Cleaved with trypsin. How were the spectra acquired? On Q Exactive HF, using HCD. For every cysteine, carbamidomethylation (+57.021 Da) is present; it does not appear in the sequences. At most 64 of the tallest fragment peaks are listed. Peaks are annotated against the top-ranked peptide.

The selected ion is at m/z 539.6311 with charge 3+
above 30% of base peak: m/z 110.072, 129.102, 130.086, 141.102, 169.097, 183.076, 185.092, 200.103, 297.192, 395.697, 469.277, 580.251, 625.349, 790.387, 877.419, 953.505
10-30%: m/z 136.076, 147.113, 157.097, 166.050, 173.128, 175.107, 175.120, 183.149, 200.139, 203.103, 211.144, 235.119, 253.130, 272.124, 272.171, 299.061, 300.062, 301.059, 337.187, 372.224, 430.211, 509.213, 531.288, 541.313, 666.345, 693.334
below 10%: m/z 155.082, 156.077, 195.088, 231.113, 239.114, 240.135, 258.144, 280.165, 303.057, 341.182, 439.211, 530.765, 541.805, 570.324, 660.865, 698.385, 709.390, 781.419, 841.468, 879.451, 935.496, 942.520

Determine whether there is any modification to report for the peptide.
Negative.

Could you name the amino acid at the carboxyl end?
Residue: lysine (K).

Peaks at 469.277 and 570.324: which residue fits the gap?
Difference 101.047, in line with threonine (T) (residue mass 101.048).

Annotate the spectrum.
147.113  y1
372.224  y3
469.277  y4
570.324  y5
698.385  y7
953.505  y10
625.349  y13++
660.865  y14++
709.390  y15++
200.103  b2
129.102  y1-H2O
130.086  y1-NH3
258.144  y2-NH3
341.182  y7-NH3++
935.496  y10-H2O
183.076  b2-NH3
240.135  internal-APA
297.192  internal-PAK
337.187  internal-PAPA

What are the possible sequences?
AQPAPAKPSAGATPPQK, very strong, 99%